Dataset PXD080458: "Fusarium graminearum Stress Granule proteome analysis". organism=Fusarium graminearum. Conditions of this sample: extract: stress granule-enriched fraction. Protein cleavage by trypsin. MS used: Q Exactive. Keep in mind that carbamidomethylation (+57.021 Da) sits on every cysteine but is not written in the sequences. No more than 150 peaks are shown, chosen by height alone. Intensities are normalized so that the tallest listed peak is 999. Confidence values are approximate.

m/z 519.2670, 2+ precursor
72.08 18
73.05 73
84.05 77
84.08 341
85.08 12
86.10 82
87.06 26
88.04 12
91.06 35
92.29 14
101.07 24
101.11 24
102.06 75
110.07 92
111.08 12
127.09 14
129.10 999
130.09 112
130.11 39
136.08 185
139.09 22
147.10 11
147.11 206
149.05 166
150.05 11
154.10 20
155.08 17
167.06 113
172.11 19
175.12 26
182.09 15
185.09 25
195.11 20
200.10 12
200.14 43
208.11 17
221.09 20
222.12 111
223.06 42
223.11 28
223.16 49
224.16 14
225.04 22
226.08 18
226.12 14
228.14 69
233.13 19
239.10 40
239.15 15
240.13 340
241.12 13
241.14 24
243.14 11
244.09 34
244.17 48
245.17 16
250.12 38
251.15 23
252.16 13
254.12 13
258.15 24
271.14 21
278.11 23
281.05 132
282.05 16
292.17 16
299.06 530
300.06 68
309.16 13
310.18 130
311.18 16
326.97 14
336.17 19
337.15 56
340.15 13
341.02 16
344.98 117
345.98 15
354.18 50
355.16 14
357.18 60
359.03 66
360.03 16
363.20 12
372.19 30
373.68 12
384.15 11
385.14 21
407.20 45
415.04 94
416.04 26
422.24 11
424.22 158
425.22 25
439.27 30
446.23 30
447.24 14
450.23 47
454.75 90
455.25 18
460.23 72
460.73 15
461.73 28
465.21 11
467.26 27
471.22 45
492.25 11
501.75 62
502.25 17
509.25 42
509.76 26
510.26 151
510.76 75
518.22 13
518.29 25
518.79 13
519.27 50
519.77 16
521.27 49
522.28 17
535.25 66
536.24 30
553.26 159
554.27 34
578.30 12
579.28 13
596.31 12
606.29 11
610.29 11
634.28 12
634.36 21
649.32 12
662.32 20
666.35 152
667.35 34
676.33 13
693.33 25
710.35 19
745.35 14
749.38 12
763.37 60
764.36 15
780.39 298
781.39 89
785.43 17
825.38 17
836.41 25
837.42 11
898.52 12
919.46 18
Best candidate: EKNLENYK
Reliability: 0.99
Mods: none; Mass error: +0.5 ppm; Backbone bonds with an ion: 7 of 7; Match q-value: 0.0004; Protein match: HMG box domain-containing protein (FUG_LOCUS257677, A0A4E9DUW8); Location: 257-264; Order not shown by the fragments: none
Fragment ions:
147.11 → y1
310.18 → y2
424.22 → y3
553.26 → y4
666.35 → y5
780.39 → y6
454.75 → y7++
258.15 → b2
372.19 → b3
129.10 → y1-H2O
130.09 → y1-NH3
292.17 → y2-H2O
407.20 → y3-NH3
535.25 → y4-H2O
649.32 → y5-NH3
763.37 → y6-NH3
446.23 → y7-NH3++
240.13 → b2-H2O
241.12 → b2-NH3
354.18 → b3-H2O
355.16 → b3-NH3
467.26 → b4-H2O
596.31 → b5-H2O
710.35 → b6-H2O
102.06 → a1
510.26 → parent-H2O++
519.27 → parent++
357.18 → NLE internal
471.22 → NLEN internal
84.05 → Imm-E-H2O
84.08 → Imm-K-NH3
86.10 → Imm-L/I
87.06 → Imm-N
101.11 → Imm-K
136.08 → Imm-Y
85.08 → Imm-K-NH3 13C
130.11 → y1-H2O 13C
241.14 → b2-H2O 13C
311.18 → y2 13C
425.22 → y3 13C
455.25 → y7++ 13C
510.76 → parent-H2O++ 13C
554.27 → y4 13C
667.35 → y5 13C
781.39 → y6 13C